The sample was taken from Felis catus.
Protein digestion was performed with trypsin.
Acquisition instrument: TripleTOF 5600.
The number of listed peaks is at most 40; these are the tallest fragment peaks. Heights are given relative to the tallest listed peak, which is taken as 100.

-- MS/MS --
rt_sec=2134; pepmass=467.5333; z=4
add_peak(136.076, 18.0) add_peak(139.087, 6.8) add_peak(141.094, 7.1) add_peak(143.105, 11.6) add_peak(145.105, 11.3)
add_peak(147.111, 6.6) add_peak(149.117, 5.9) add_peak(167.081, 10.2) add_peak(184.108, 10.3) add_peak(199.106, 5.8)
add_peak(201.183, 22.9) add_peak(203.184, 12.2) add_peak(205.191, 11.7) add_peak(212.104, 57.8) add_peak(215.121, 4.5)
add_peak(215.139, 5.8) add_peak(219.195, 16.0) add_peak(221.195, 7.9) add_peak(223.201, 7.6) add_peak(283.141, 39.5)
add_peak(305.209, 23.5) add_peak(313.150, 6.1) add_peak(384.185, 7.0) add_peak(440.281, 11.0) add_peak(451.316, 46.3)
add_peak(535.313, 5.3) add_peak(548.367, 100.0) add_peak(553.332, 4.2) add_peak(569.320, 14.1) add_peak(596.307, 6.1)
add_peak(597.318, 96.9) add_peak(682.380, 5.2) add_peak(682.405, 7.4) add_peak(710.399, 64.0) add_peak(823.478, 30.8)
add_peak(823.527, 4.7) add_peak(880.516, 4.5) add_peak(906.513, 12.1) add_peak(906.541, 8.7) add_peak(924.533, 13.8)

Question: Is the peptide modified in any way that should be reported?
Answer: Yes, it has an iTRAQ 8-plex tag on the N-terminus and an iTRAQ 8-plex tag on K11.

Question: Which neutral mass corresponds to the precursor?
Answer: Taking the proton mass 1.00728 off the m/z and then multiplying by 4 gives 1866.104 Da.

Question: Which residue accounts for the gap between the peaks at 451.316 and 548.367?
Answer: The gap is 97.051, which matches proline (P), residue mass 97.053.

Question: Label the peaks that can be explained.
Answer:
451.316: y(1)
548.367: y(2)
597.318: b(2)
710.399: b(3)
823.478: b(4)
924.533: b(5)
906.513: b(5)-H2O
440.281: a(1)
569.320: a(2)
682.405: a(3)
184.108: internal-PN-CO
199.106: internal-TP
212.104: internal-PN
215.139: internal-LT
283.141: internal-PNA
313.150: internal-TPN
384.185: internal-TPNA
136.076: imm. Y
305.209: whole tag

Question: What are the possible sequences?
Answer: (itraq8)-YEILTPNAIPK(itraq8)
Reliability: near certain

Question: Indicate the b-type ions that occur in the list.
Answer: b2, b3, b4 and b5.